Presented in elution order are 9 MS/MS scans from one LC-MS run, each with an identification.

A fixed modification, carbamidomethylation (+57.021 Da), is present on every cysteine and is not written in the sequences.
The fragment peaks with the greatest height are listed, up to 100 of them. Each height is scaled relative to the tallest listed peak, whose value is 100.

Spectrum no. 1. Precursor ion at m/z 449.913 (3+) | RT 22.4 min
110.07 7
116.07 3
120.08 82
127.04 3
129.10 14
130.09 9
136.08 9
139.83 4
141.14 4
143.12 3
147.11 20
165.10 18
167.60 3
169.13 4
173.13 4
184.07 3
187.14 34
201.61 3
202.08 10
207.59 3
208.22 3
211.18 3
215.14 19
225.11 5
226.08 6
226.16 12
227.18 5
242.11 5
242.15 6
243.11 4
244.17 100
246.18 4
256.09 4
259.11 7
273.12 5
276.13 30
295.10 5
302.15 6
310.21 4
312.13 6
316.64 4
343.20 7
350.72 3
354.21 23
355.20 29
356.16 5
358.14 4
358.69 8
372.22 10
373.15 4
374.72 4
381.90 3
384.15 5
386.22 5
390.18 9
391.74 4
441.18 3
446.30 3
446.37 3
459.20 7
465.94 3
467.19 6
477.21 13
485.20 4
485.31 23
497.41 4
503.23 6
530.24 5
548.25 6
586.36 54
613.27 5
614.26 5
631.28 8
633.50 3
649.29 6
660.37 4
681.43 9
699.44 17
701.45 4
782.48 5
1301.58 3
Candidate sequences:
1. FQNSATLTIQPK 0.99
Mods: none
Order not fixed by the main ion series: F1-Q2
Identified fragments:
- y1, 147.11
- y2, 244.17
- y3, 372.22
- y4, 485.31
- y5, 586.36
- y6, 699.44
- b2, 276.13
- b3, 390.18
- b4, 477.21
- b5, 548.25
- b6, 649.29
- y1-18, 129.10
- y1-17, 130.09
- y2-18, 226.16
- y3-18, 354.21
- y3-17, 355.20
- y6-18, 681.43
- y7-18, 782.48
- y7-18^2+, 391.74
- b2-17, 259.11
- b3-17, 373.15
- b4-18, 459.20
- b5-18, 530.24
- b6-18, 631.28
- int(NS-18), 184.07
- int(TL-28), 187.14
- int(NS), 202.08
- int(TL), 215.14
- int(IQ), 242.15
- int(QN), 243.11
- int(NSA), 273.12
- int(TIQ), 343.20
- immonium F, 120.08

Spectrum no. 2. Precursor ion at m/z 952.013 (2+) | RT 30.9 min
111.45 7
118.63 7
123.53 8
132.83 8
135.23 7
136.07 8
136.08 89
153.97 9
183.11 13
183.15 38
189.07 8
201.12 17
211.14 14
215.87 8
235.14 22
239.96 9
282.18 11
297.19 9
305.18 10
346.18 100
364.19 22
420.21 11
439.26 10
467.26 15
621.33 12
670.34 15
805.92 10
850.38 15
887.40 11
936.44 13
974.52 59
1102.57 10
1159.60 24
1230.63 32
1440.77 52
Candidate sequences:
1. VTYVPIAGGAPSAVTVDGTK 0.90
Mods: none
Order not fixed by the main ion series: V1-T2, P5-I6, G9-A10, P11-V16, G18-K20
Identified fragments:
- y3, 305.18
- y4, 420.21
- y10, 974.52
- y12, 1102.57
- y13, 1159.60
- y14, 1230.63
- y16, 1440.77
- b2, 201.12
- b3, 364.19
- b2-18, 183.11
- b3-18, 346.18
- int(PI-28), 183.15
- int(PI), 211.14
- int(PIA), 282.18
- int(PIAGGA), 467.26
- immonium Y, 136.08

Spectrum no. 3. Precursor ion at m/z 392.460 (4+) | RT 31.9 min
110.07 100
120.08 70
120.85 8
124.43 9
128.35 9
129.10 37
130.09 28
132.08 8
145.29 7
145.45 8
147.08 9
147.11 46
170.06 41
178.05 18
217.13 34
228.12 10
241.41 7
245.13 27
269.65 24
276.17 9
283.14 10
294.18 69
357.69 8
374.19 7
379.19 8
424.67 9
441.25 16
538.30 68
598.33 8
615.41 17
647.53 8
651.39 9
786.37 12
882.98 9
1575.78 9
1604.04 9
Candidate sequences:
1. NQNAHTIHLPFFK 0.90
Mods: none
Order not fixed by the main ion series: N1-H8
Identified fragments:
- y1, 147.11
- y2, 294.18
- y3, 441.25
- y4, 538.30
- y4^2+, 269.65
- y5, 651.39
- y1-18, 129.10
- y1-17, 130.09
- y2-18, 276.17
- int(PF-28), 217.13
- int(PF), 245.13
- immonium H, 110.07
- immonium F, 120.08

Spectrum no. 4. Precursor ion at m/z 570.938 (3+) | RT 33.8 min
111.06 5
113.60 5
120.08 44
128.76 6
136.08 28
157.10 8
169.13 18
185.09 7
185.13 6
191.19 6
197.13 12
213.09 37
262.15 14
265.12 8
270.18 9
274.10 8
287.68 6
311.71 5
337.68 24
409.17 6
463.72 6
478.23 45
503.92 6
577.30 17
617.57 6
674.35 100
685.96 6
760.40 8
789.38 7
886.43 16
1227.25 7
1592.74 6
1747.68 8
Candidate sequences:
1. GDTYIAGFPDPVSESR 0.90
Mods: none
Order not fixed by the main ion series: G1-T3, Y4-F8, S13-E14, S15-R16
Identified fragments:
- y2, 262.15
- y4, 478.23
- y5, 577.30
- y6, 674.35
- y6^2+, 337.68
- y7, 789.38
- y8, 886.43
- b3, 274.10
- int(PV-28), 169.13
- int(PD-28), 185.09
- int(IA), 185.13
- int(PV), 197.13
- int(PD), 213.09
- int(TY), 265.12
- immonium F, 120.08
- immonium Y, 136.08

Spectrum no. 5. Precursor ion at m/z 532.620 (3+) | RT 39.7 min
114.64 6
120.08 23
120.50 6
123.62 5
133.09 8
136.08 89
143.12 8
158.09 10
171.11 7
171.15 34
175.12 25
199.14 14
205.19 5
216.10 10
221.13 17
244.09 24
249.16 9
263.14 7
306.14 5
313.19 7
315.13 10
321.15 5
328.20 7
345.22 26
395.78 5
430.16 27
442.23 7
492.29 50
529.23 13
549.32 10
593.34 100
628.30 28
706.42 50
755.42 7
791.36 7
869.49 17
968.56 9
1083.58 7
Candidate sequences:
1. VVNEADVYITFGIR 0.99
Mods: none
Order not fixed by the main ion series: G12-I13
Identified fragments:
- y1, 175.12
- y3, 345.22
- y4, 492.29
- y5, 593.34
- y6, 706.42
- y7, 869.49
- y8, 968.56
- y9, 1083.58
- b2, 199.14
- b3, 313.19
- b4, 442.23
- b6, 628.30
- y1-17, 158.09
- y3-17, 328.20
- a2, 171.15
- int(GI-28), 143.12
- int(GI), 171.11
- int(NE-28), 216.10
- int(NE), 244.09
- int(VY), 263.14
- int(TFG), 306.14
- int(NEA), 315.13
- int(NEAD), 430.16
- immonium F, 120.08
- immonium Y, 136.08

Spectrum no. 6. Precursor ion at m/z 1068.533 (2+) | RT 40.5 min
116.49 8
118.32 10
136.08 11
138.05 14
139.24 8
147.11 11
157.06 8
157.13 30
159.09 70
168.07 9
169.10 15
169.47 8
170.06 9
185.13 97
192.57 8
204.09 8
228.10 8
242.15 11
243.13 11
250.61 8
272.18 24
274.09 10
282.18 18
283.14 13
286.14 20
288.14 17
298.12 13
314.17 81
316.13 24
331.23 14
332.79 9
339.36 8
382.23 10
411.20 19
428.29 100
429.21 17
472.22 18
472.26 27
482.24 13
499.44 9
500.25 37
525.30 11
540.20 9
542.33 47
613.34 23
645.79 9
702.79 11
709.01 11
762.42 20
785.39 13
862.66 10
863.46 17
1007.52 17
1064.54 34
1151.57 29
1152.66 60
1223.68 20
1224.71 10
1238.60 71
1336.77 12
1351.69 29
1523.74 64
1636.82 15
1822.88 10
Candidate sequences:
1. ALEWLGDISSGGSTGYNPALK 0.99
Mods: none
Order not fixed by the main ion series: A1-L2, G6-D7, G12-S13, G15-Y16, A19-L20
Identified fragments:
- y1, 147.11
- y3, 331.23
- y4, 428.29
- y5, 542.33
- y7, 762.42
- y8, 863.46
- y10, 1007.52
- y11, 1064.54
- y12, 1151.57
- y13, 1238.60
- y14, 1351.69
- y16, 1523.74
- y17, 1636.82
- y18, 1822.88
- b2, 185.13
- b3, 314.17
- b4, 500.25
- b5, 613.34
- b7, 785.39
- y5-17, 525.30
- b4-18, 482.24
- a2, 157.13
- a4, 472.26
- int(PA), 169.10
- int(LE), 243.13
- int(PAL), 282.18
- int(NPA), 283.14
- int(LGD), 286.14
- int(EW-28), 288.14
- int(EW-18), 298.12
- int(EW), 316.13
- int(LEW-18), 411.20
- int(LEW), 429.21
- int(WLGD), 472.22
- immonium Y, 136.08
- immonium W, 159.09

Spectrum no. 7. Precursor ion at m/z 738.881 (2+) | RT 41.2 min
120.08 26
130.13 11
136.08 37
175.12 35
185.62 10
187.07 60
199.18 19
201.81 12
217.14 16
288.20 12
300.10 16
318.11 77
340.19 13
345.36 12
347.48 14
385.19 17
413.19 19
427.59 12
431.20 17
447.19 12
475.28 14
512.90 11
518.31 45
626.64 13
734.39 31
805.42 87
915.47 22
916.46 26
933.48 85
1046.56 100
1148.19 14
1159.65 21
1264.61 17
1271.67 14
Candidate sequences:
1. EGMLLQATDVMLR 0.99
Mods: none
Order not fixed by the main ion series: E1-G2, T8-D9, V10-M11
Identified fragments:
- y1, 175.12
- y2, 288.20
- y4, 518.31
- y6, 734.39
- y7, 805.42
- y8, 933.48
- y9, 1046.56
- y10, 1159.65
- b2, 187.07
- b3, 318.11
- b4, 431.20
- y8-18, 915.47
- y8-17, 916.46
- b3-18, 300.10
- b4-18, 413.19
- int(TDVM), 447.19

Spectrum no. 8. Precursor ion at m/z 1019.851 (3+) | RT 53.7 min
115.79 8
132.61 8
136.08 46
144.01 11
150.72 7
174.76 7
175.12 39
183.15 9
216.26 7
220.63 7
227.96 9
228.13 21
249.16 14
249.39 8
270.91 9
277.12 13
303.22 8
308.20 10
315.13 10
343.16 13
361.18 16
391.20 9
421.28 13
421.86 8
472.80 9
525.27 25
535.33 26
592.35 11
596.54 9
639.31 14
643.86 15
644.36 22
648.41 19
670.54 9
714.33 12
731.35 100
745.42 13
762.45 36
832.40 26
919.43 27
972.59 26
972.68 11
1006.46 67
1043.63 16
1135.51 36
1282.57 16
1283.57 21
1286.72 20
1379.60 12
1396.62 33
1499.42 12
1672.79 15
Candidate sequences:
1. VAGPPILNPIANEVYLNFESSTPCLADR 0.99
Mods: only the fixed ones
Order not fixed by the main ion series: V1-G3, P4-I6, P9-I10, N12-E13, V14-L16, P23-L25, A26-D27
Identified fragments:
- y1, 175.12
- y3, 361.18
- y6, 731.35
- y7, 832.40
- y8, 919.43
- y9, 1006.46
- y10, 1135.51
- y11, 1282.57
- y12, 1396.62
- b3, 228.13
- b6, 535.33
- b7, 648.41
- b8, 762.45
- b10, 972.59
- b11, 1043.63
- b13, 1286.72
- y6-17, 714.33
- y12-17, 1379.60
- b8-17, 745.42
- int(FE), 277.12
- int(PPI), 308.20
- int(ANE), 315.13
- int(NEV), 343.16
- int(YLN), 391.20
- int(PPIL), 421.28
- int(PIANE), 525.27
- immonium Y, 136.08
- y11 13C, 1283.57

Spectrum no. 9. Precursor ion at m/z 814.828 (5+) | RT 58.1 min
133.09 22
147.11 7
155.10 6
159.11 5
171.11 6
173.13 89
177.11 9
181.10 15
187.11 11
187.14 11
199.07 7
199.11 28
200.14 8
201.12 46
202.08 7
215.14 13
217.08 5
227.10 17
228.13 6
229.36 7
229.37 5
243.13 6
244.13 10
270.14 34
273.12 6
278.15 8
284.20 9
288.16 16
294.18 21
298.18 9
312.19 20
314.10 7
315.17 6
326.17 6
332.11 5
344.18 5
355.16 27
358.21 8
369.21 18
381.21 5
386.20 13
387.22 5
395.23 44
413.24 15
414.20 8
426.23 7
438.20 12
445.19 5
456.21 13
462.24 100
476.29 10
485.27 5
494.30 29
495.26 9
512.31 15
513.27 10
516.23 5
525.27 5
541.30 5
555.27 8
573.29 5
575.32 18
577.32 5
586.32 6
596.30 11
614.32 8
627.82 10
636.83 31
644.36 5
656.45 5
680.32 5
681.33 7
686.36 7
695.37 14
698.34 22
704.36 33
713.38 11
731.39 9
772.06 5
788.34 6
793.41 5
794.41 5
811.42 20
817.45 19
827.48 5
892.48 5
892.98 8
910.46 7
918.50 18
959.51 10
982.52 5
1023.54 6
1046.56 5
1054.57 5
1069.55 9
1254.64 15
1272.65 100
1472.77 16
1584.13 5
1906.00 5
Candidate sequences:
1. SISVGSTVLDLNTVASNIADSELPTITVPEQTLEIPSMK 0.90
Mods: none
Order not fixed by the main ion series: S1-I2, G5-V8, L9-D10, L11-L23, P24-I26, P29-E30, P36-S37
Identified fragments:
- y1, 147.11
- y2, 278.15
- y4, 462.24
- y5, 575.32
- y6, 704.36
- y7, 817.45
- y8, 918.50
- y9, 1046.56
- y11, 1272.65
- y11^2+, 636.83
- y12^2+, 686.36
- y13, 1472.77
- y16^2+, 892.48
- b2, 201.12
- b3, 288.16
- b4, 387.22
- b8, 731.39
- b10, 959.51
- y11-18, 1254.64
- y11-18^2+, 627.82
- b3-18, 270.14
- b4-18, 369.21
- b5-18, 426.23
- b6-18, 513.27
- b7-18, 614.32
- b8-18, 713.38
- b11-18, 1054.57
- a2, 173.13
- parent-17^5+, 811.42
- int(SV-28), 159.11
- int(VA), 171.11
- int(PT-18), 181.10
- int(SV), 187.11
- int(TI-28), 187.14
- int(SE-18), 199.07
- int(PT), 199.11
- int(LN-28), 200.14
- int(SN), 202.08
- int(TI), 215.14
- int(SE), 217.08
- int(PE), 227.10
- int(LN), 228.13
- int(EL), 243.13
- int(SVG), 244.13
- int(ASN), 273.12
- int(LPT-18), 294.18
- int(TVP), 298.18
- int(LPT), 312.19
- int(DSE-18), 314.10
- int(NTV), 315.17
- int(VPE), 326.17
- int(DSE), 332.11
- int(TLE), 344.18
- int(PEQ), 355.16
- int(NTVA), 386.20
- int(PTIT), 413.24
- int(NIAD), 414.20
- int(DSEL), 445.19
- int(PEQT), 456.21
- int(PTITV), 512.31
- int(PEQTLE), 698.34
- y16^2+ 13C, 892.98

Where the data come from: The peptides result from digestion with trypsin. Instrument for these spectra: Q Exactive.